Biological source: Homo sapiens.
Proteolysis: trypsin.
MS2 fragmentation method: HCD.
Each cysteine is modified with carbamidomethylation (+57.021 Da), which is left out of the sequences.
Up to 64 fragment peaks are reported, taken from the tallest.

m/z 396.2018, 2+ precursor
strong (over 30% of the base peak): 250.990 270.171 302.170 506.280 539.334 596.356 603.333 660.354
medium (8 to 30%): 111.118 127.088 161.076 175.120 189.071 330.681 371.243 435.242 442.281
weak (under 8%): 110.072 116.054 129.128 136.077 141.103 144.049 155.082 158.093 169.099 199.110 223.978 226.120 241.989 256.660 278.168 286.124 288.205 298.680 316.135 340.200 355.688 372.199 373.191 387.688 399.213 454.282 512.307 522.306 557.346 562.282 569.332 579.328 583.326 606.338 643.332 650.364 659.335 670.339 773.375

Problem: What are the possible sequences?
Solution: MGPAM(+15.99)LR, probability 0.99

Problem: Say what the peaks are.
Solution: 175.120 is y1, 288.205 is y2, 435.242 is y3, 506.280 is y4, 603.333 is y5, 302.170 is y5²⁺, 660.354 is y6, 330.681 is y6²⁺, 189.071 is b2, 286.124 is b3, 158.093 is y1-NH3, 371.243 is y3-CH4SO, 442.281 is y4-CH4SO, 539.334 is y5-CH4SO, 270.171 is y5-CH4SO²⁺, 596.356 is y6-CH4SO, 643.332 is y6-NH3, 298.680 is y6-CH4SO²⁺, 161.076 is a2, 387.688 is parent-NH3²⁺, 127.088 is internal GP-CO, 141.103 is internal PA-CO, 155.082 is internal GP, 169.099 is internal PA, 226.120 is internal GPA, 316.135 is internal PAM(+15.99)